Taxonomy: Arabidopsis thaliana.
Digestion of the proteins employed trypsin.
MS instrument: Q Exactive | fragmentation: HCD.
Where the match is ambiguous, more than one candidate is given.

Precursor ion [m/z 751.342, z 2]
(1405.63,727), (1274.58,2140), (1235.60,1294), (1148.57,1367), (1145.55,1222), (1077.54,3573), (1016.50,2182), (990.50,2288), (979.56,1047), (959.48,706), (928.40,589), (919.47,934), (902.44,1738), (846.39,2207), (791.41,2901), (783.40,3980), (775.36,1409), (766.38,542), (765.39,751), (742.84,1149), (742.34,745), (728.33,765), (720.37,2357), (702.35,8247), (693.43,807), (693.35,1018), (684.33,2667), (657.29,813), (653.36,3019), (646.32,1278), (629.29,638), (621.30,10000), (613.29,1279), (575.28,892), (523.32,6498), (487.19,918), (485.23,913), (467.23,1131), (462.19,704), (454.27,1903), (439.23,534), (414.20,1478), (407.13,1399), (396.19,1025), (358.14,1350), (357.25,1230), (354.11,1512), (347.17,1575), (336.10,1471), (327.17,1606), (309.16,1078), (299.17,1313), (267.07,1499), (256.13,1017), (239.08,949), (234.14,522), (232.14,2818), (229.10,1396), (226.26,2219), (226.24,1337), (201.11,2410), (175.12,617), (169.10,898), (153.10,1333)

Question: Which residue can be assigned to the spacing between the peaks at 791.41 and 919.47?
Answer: The residue mass of glutamine (Q) is 128.06, which matches the gap of 128.06.

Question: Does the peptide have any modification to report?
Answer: Yes. The peptide carries the following: phosphorylation on S1 and phosphorylation on S11.

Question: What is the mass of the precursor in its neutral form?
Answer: 1500.669 Da, calculated as (m/z − 1.00728) × 2.

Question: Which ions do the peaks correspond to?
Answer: y5 621.30 | parent-H3PO4++ 702.35 | y5-H3PO4 523.32 | b9-H3PO4 783.40 | y10 1077.54 | y7 791.41 | b8-H3PO4 684.33 | y6 720.37 | y9 990.50 | y8-NH3 902.44 | b4-H3PO4 327.17 | b3 354.11 | b2 267.07 | b5-H3PO4 414.20 | b3-H2O 336.10 | b4-H2O 407.13 | y11 1148.57 | int QAV 299.17 | y12 1235.60 | b7-H3PO4 613.29 | y3 357.25 | y10-H3PO4 979.56 | b3-H3PO4 256.13 | a2 239.08 | y8 919.47 | b6-H3PO4 485.23 | b2-H3PO4 169.10 | y7-H3PO4 693.43

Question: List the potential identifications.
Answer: S[Phospho]VSASAQAVPS[Phospho]PIK
Confidence: 99%

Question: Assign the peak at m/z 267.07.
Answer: m/z 267.07 is b2: the first 2 residues (SV), charge 1+.

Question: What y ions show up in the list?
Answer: y3, y5, y6, y7, y8, y9, y10, y11 and y12.